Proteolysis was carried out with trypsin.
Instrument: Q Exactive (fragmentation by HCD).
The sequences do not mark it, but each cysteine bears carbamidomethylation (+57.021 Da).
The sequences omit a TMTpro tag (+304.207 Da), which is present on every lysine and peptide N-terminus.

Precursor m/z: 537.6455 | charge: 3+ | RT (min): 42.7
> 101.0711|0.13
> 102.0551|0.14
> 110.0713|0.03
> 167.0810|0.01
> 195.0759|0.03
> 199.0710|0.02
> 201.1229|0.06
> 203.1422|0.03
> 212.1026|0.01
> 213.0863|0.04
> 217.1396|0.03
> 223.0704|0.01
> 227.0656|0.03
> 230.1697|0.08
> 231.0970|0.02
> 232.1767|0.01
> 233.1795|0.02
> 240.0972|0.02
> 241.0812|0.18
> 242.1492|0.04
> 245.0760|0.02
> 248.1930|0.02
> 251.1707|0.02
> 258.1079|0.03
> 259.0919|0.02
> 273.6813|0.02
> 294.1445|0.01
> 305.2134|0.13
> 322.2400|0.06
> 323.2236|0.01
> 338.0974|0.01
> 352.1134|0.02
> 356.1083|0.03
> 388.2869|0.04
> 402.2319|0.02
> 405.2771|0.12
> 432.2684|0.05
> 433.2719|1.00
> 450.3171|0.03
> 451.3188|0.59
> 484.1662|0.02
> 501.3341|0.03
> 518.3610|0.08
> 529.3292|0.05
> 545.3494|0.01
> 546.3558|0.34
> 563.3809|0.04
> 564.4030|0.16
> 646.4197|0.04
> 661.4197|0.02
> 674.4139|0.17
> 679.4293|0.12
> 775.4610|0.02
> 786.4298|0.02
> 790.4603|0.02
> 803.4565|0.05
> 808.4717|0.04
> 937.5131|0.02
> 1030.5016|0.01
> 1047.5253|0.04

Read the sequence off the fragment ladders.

Precursor m/z 537.6455 at 3+ works out to 1609.915 Da neutral mass.

y ladder, starting at 19.018 for water plus a proton, read from the C-terminus:
y1 451.3188: +432.3010 = K(+304.21)
y2 564.4030: +113.0842 = L/I
y3 679.4293: +115.0263 = D
y4 808.4717: +129.0424 = E
y5 937.5131: +129.0414 = E
Difference between MH+ and the last y ion: 673.41 = a gap (residues unknown)

Series: b; read from: N-terminus; start: a proton (1.007):
b1 433.2719: +432.2646 = Q with the terminal +304.21
b2 546.3558: +113.0839 = L/I
b3 674.4139: +128.0581 = Q
b4 803.4565: +129.0426 = E
b6 1047.5253: +244.0688 = a gap that could be D + E, or M(+15.99) + P
The gap from the last b ion to the whole peptide (MH+, less water) is 545.39, which corresponds to a gap that could be K(+304.21) + L/I

QLQEEDLK is the matched peptide, and its calculated mass is 1609.917 Da. The ladders do not distinguish L from I.

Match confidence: 99%
Annotation:
y1: 451.32
y2: 564.40
y3: 679.43
y4: 808.47
y5: 937.51
b1: 433.27
b2: 546.36
b3: 674.41
b4: 803.46
b6: 1047.53
y3-H2O: 661.42
y4-H2O: 790.46
b2-NH3: 529.33
b4-NH3: 786.43
b6-NH3: 1030.50
a1: 405.28
a2: 518.36
a3: 646.42
a4: 775.46
int(ED-H2O): 227.07
int(EE-CO): 231.10
int(QE-H2O): 240.10
int(EE-H2O): 241.08
int(LQ): 242.15
int(ED): 245.08
int(QE): 258.11
int(EE): 259.09
imm(Q): 101.07
imm(E): 102.06
tag ion: 305.21